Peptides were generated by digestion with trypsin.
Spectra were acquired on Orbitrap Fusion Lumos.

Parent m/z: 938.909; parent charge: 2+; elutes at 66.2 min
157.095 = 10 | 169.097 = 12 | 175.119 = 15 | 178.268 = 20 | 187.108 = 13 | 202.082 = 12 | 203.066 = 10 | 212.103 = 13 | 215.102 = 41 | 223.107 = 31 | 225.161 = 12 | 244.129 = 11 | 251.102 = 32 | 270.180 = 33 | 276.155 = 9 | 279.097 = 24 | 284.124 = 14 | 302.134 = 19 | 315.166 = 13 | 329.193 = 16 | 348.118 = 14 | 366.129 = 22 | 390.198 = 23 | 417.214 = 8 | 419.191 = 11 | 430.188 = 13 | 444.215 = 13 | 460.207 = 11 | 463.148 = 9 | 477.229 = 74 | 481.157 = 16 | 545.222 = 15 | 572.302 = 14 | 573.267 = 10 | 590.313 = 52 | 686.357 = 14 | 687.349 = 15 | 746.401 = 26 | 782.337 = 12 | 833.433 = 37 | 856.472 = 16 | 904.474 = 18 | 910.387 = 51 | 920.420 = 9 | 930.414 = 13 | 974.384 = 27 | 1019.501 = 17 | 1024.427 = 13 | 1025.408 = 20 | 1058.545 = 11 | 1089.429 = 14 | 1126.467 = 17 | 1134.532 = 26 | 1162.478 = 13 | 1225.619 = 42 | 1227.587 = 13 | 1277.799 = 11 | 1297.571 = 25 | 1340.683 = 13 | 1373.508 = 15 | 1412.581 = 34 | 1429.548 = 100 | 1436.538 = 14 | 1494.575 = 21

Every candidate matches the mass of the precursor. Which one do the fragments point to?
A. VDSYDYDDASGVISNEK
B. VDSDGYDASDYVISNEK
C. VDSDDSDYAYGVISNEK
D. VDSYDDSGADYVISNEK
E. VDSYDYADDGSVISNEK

VDSYDYDDASGVISNEK, labeled A. Totals of matched b and y ions: 13 for A, 6 for B, 7 for C, 7 for D and 10 for E.

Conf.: 0.99
Fragment annotation: 187.108 a2, 215.102 b2, 244.129 internal-SGV, 270.180 internal-GVI, 276.155 y2, 284.124 b3-H2O, 302.134 b3, 315.166 internal-ISN, 348.118 internal-DSY-H2O, 366.129 internal-DSY, 390.198 y3, 417.214 y8(2+), 460.207 y4-NH3, 477.229 y4, 481.157 internal-DSYD, 572.302 y5-H2O, 590.313 y5, 746.401 y7, 833.433 y8, 904.474 y9, 1019.501 y10, 1134.532 y11, 1297.571 y12